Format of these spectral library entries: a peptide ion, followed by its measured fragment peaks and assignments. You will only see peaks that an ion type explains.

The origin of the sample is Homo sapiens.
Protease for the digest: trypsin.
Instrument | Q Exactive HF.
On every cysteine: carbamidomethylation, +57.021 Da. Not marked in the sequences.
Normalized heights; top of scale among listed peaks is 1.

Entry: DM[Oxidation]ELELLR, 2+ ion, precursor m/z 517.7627
158.093|0.091 [y1-NH3];
175.119|0.512 [y1];
199.072|0.358 [b2-CH4SO];
215.139|0.113 [internal-EL-CO];
243.134|0.117 [internal-EL];
263.070|0.362 [b2];
271.177|0.103 [y2-NH3];
288.204|0.149 [y2];
328.114|0.130 [b3-CH4SO];
372.178|0.056 [internal-ELE];
392.113|0.139 [b3];
401.288|0.288 [y3];
485.765|0.153 [prec-CH4SO^2];
512.319|0.071 [y4-H2O];
530.331|0.584 [y4];
643.415|0.660 [y5];
754.446|0.228 [y6-H2O];
772.458|1.000 [y6]
Conf.: 0.99

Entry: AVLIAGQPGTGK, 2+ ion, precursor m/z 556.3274
129.066|0.088 [internal-AG];
129.103|0.363 [y1-H2O];
130.087|0.087 [y1-NH3];
143.118|0.535 [a2];
147.113|0.120 [y1];
157.134|0.083 [internal-IA-CO];
171.113|0.705 [b2];
185.129|0.082 [internal-IA];
199.181|0.336 [internal-LI-CO];
227.176|0.108 [internal-LI];
284.198|0.439 [b3];
441.248|0.150 [y5-H2O];
459.257|1.000 [y5];
644.338|0.273 [y7];
715.375|0.678 [y8];
828.460|0.257 [y9];
941.542|0.096 [y10]
Conf.: 0.99

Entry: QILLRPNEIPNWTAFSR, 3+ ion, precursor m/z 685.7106
120.081|0.699 [immonium F];
159.093|0.258 [immonium W];
175.119|0.435 [y1];
212.103|0.318 [internal-PN];
214.155|0.382 [a2];
215.140|0.195 [internal-EI-CO];
224.140|0.250 [b2-H2O];
242.151|0.240 [b2];
243.136|0.200 [internal-EI];
473.778|0.325 [b8-H2O^2];
480.256|0.191 [y4];
581.307|0.345 [y5];
767.382|0.300 [y6];
850.950|0.329 [y14^2];
881.432|0.308 [y7];
907.492|0.910 [y15^2];
947.537|0.568 [b8-NH3];
964.557|0.417 [b8];
978.482|1.000 [y8]
Conf.: 0.99